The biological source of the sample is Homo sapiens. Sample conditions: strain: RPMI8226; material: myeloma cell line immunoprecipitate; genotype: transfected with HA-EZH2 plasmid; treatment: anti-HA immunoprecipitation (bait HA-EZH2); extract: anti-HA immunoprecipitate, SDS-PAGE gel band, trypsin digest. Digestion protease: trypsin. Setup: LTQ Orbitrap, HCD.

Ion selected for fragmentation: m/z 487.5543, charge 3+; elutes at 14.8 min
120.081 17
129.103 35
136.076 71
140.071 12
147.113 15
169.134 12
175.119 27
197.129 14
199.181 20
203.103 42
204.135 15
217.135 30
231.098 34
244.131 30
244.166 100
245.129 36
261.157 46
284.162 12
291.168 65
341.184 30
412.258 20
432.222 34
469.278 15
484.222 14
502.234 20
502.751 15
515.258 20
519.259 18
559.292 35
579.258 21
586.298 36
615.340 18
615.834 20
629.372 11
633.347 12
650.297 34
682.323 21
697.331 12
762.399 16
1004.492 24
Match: KDFQYEAM[+15.9949]QER
Certainty: 0.99
Modified residues: oxidation on M8; Molecular formula: C62H93N17O22S; Matched intensity: 32%; Cleavages seen: 7 of 10; Organism: Homo sapiens; Residues the ladder does not order: K1-D2, F3-Q4, Q9-E10
Ion assignments:
175.119: y1 +R
432.222: y3 +QE
579.258: y4 +M[+15.9949]
650.297: y5 +A
244.131: b2 +KD
519.259: b4 +FQ
682.323: b5 +Y
515.258: y4-CH4SO
586.298: y5-CH4SO
502.234: b4-NH3
120.081: imm. F
136.076: imm. Y